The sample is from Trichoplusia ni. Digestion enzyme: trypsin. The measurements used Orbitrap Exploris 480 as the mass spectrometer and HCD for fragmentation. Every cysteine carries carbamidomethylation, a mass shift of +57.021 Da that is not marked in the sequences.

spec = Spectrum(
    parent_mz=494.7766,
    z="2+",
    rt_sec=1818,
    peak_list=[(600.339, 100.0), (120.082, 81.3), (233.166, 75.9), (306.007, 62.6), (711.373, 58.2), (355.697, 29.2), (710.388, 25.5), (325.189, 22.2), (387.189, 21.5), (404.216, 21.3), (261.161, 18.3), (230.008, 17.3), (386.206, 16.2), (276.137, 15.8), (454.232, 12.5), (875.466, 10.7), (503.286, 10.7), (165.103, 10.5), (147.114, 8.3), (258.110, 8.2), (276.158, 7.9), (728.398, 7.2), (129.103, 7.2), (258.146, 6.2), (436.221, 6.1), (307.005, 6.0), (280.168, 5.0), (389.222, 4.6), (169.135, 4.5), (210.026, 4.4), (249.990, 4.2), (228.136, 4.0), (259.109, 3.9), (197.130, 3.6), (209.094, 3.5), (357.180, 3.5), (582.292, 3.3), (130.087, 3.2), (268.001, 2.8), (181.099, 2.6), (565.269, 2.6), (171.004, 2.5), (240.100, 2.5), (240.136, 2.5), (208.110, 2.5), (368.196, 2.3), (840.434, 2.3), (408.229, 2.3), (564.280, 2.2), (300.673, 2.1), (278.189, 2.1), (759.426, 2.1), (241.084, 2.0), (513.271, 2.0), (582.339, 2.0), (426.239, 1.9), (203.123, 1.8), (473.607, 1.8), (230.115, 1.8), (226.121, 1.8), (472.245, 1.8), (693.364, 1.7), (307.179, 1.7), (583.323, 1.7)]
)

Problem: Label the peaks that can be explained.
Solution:
120.08: F immonium
129.10: y(1)-H2O
130.09: y(1)-NH3
147.11: y(1)
169.14: int PV-CO
197.13: int PV
226.12: int QP
228.14: int VQ
230.12: int QE-CO
233.17: a(2)
240.10: int QE-H2O
258.11: int QE
258.15: y(2)-H2O
261.16: b(2)
276.14: int FQ
276.16: y(2)
300.67: y(5)++
325.19: int QPV
355.70: y(6)-H2O++
357.18: int VQE
386.21: y(3)-H2O
387.19: y(3)-NH3
389.22: b(3)
404.22: y(3)
454.23: int PVQE
503.29: y(4)
600.34: y(5)
710.39: y(6)-H2O
711.37: y(6)-NH3
728.40: y(6)
875.47: y(7)

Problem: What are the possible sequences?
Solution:
1) LFQPVQEK: 99%